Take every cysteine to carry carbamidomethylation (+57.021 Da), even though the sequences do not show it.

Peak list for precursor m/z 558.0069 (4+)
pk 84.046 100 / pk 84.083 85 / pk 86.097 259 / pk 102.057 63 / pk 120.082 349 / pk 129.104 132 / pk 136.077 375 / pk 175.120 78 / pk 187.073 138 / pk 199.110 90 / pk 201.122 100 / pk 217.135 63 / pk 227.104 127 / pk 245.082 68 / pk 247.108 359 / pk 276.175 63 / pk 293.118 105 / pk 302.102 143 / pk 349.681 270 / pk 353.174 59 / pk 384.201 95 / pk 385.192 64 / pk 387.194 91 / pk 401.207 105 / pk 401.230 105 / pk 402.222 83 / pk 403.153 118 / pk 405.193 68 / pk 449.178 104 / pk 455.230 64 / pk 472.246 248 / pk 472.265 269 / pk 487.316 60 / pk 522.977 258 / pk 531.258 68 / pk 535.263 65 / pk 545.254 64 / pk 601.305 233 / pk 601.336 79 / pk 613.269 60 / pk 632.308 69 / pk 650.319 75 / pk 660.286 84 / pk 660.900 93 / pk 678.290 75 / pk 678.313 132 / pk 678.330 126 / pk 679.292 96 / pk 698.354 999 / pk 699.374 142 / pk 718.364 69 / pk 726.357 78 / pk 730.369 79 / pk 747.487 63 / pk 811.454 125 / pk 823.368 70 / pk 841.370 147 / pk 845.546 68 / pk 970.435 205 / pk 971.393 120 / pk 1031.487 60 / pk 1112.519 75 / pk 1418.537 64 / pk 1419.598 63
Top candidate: KEDGTFYEFGEDIPEAPER [90%]
Theoretical neutral mass: 2227.9910 Da; Precursor error: +3.4 ppm; Source protein: Asparagine--tRNA ligase, cytoplasmic (NARS1, O43776); Location: 407-425; Order taken from the database: K1-F6, G10-I13, P17-E18
What each peak is:
m/z 84.046: Imm-E-H2O
m/z 86.097: Imm-L/I
m/z 102.057: Imm-E
m/z 120.082: Imm-F
m/z 136.077: Imm-Y
m/z 175.120: y1
m/z 187.073: internal-GE
m/z 199.110: internal-PE-CO
m/z 227.104: internal-PE
m/z 293.118: internal-YE
m/z 302.102: internal-EDG
m/z 349.681: y6++
m/z 401.207: y3
m/z 455.230: y4-NH3
m/z 472.246: y4
m/z 601.305: y5
m/z 650.319: a6
m/z 678.313: b6
m/z 698.354: y6
m/z 823.368: b7-H2O
m/z 841.370: b7
m/z 970.435: b8
m/z 1112.519: y10

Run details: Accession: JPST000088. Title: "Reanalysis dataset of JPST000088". This one is from Homo sapiens. Protein cleavage by trypsin. Acquisition was done on TripleTOF 5600.